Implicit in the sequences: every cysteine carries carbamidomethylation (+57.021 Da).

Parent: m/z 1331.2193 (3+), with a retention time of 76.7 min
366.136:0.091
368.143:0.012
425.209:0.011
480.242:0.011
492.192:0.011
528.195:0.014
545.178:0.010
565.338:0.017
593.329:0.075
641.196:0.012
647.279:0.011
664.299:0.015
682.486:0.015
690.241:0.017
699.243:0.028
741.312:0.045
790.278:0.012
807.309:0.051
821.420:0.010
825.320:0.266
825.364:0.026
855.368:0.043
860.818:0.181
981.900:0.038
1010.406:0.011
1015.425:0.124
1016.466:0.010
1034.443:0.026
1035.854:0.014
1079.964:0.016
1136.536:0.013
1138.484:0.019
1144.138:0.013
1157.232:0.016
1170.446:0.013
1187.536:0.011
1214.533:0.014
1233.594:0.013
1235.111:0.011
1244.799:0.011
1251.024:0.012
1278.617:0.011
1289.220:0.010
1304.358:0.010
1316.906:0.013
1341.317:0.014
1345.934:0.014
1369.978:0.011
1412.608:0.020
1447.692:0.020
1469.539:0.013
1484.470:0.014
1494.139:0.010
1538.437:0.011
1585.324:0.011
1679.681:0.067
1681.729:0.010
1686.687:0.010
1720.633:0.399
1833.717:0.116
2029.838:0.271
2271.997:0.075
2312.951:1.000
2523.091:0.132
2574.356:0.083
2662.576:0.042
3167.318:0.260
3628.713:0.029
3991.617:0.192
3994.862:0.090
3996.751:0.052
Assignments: 425.21 y(3), 741.31 y(7), 1720.63 y(15), 860.82 y(15)^2, 1833.72 y(16), 2029.84 y(18), 1015.43 y(18)^2, 2312.95 y(21), 2523.09 y(23), 3167.32 y(29), 825.32 b(6), 1469.54 b(12), 1679.68 b(14), 2272.00 b(20), 807.31 b(6)-H2O, 3991.62 parent, 480.24 int(PGEPV), 528.20 int(PDGEE), 593.33 int(PGEPVI)
Ranking:
- WEYCSVPSCGDQPIPGEPVIPDGEECYEGDGSSYR (confidence 0.90)
Modifications: only the fixed ones; Molecular formula: C170H243N43O63S3; Calculated monoisotopic mass: 3990.6295 Da; Matched intensity: 75%; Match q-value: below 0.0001; Measured neutral mass: 3990.636 Da; Stretches of unproven order: W1-V6, P7-Q12, P13-I14, P15-E17, P18-V19, P21-E28, G29-S32, S33-R35

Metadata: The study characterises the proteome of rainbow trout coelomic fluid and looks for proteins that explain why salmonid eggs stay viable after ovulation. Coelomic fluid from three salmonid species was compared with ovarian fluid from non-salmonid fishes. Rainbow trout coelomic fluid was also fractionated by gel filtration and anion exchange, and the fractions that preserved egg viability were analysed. The peptides result from digestion with trypsin. Measured on timsTOF Pro.